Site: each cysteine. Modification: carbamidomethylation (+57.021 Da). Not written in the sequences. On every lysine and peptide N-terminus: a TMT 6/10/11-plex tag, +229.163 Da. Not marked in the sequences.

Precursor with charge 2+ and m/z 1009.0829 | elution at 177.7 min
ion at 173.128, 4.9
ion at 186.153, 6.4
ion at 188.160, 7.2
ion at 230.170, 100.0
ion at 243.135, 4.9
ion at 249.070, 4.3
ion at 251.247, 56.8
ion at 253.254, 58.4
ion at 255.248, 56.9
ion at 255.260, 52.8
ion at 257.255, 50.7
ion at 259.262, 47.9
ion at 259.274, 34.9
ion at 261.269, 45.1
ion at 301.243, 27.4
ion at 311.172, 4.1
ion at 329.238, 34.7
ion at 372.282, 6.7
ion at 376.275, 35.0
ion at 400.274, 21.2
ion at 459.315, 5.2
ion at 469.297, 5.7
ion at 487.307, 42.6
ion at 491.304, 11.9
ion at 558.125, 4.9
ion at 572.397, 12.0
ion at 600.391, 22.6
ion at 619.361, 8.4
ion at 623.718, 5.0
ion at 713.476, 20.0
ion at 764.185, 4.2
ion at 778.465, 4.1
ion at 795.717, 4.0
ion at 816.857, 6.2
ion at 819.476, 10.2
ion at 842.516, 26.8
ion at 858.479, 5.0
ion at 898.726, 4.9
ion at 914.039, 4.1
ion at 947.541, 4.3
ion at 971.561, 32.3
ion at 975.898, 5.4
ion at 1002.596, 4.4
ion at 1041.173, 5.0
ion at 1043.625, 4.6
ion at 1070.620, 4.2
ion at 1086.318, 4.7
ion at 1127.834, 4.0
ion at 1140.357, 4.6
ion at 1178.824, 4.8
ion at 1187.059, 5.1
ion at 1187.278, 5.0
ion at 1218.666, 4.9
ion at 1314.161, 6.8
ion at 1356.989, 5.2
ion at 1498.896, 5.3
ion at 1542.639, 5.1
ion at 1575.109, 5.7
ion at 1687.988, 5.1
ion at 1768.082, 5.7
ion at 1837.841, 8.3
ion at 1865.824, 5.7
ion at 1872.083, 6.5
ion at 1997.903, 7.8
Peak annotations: y1 +K 376.275; y2 +D 491.304; y3 +Q 619.361; y5 +SL 819.476; y6 +Q 947.541; b1 +V 329.238; b2 +A 400.274; b3 +S 487.307; b4 +I 600.391; b5 +L 713.476; b6 +E 842.516; b7 +E 971.561; b8 +V 1070.620; b3-18 469.297; a1 301.243; a2 372.282; a3 459.315; a4 572.397; tag ion 230.170
Putative peptide: VASILEEVQSLQDK
Assignment confidence: 0.99
PTMs: only the fixed ones
Theoretical neutral mass: 2016.1509 Da
Intensity explained: 42%
Cleavages seen: 12 of 13
Source protein: Dolichyl-diphosphooligosaccharide--protein glycosyltransferase subunit 1 (MGAL_10B066712, A0A8B6DCU4)
Protein positions: 171-184
Measured neutral mass: 2016.151 Da
Stretches of unproven order: S10-L11

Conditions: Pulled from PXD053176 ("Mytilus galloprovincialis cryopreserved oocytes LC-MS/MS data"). This sample is of Mytilus galloprovincialis origin. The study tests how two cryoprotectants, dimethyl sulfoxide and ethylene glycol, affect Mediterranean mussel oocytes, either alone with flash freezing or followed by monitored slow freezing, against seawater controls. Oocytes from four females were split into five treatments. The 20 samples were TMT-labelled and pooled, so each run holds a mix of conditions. Sample details: material: oocytes; multiplexed conditions: seawater control, DMSO 1.5 M, ethylene glycol 1.5 M, each cryoprotectant with flash freezing or monitored slow freezing; fraction: 5. Peptides were generated by digestion with trypsin. Analysis was carried out on LTQ Orbitrap Elite.